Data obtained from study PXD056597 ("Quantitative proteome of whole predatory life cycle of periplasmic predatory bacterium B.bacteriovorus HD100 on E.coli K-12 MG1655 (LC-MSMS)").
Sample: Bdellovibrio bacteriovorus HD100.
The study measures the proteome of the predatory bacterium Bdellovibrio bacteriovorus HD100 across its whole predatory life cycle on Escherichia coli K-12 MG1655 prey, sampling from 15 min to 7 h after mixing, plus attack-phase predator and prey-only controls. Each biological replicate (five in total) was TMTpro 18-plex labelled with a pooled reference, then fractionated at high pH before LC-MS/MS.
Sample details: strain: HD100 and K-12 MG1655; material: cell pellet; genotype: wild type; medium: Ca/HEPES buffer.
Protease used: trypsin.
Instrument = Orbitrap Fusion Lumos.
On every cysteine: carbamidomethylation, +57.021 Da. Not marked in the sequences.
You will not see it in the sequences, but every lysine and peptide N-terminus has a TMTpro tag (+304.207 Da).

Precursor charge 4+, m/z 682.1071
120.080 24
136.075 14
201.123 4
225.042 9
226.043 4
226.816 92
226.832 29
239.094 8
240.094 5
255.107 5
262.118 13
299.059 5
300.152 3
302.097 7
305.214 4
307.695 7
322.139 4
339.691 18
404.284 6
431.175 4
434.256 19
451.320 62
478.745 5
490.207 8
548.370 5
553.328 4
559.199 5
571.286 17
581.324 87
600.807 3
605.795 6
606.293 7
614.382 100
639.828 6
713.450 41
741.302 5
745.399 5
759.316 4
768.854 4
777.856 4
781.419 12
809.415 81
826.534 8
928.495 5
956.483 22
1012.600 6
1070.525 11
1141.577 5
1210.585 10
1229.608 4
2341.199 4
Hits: {"EFPMFNASIDDAAGEIVYK": "65%", "EFPMFNASIDDAAGELVYK": "35%"}
Explained peaks (best match):
ion	m/z
y_1+	451.320
y_2+	614.382
y_2++	307.695
y_3+	713.450
y_4+	826.534
y_6+	1012.600
b_1+	434.256
b_2+	581.324
b_4+	809.415
b_5+	956.483
b_6+	1070.525
b_8-H2O+	1210.585
a_2+	553.328
a_4+	781.419
a_5+	928.495
int. SI	201.123
int. FN	262.118
int. GEI	300.152
int. DDA	302.097
int. SIDD	431.175
int. PMFN	490.207
Imm-F	120.080
Imm-Y	136.075
tag ion	305.214